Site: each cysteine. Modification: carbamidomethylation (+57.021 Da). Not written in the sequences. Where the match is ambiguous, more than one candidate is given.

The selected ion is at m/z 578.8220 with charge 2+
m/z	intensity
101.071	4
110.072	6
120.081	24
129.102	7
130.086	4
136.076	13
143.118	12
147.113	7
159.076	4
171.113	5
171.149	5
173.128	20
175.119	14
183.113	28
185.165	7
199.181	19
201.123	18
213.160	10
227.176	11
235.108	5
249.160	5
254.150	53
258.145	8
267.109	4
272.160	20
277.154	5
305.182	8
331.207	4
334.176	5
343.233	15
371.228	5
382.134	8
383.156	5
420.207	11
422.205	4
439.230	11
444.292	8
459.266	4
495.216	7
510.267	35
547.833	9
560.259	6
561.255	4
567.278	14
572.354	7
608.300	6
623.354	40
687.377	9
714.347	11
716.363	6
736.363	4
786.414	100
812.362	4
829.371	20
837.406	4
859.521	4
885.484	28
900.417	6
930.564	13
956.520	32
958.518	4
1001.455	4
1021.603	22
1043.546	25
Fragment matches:
y1	175.12
y3	439.23
y4	510.27
y5	623.35
y6	786.41
y7	885.48
y8	956.52
y9	1043.55
b2	201.12
b3	272.16
b4	371.23
y3-NH3	422.21
b2-H2O	183.11
b3-H2O	254.15
a2	173.13
a4	343.23
AV-CO internal	143.12
SA internal	159.08
AV internal	171.11
AY internal	235.11
YL-CO internal	249.16
SAV internal	258.15
YL internal	277.15
AVY internal	334.18
imm. Y	136.08
First choice: LSAVYLAYTR
Match probability: 0.99
Bonds covered: 8 of 9; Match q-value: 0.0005; Species: Burkholderia thailandensis

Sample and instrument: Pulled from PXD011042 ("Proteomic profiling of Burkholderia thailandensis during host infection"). Species listed for the study: Homo sapiens and Burkholderia thailandensis. Recorded for this sample: extract: total lysate (input); fraction: gel band 9. The proteins had been digested by trypsin. Source instrument: Q Exactive.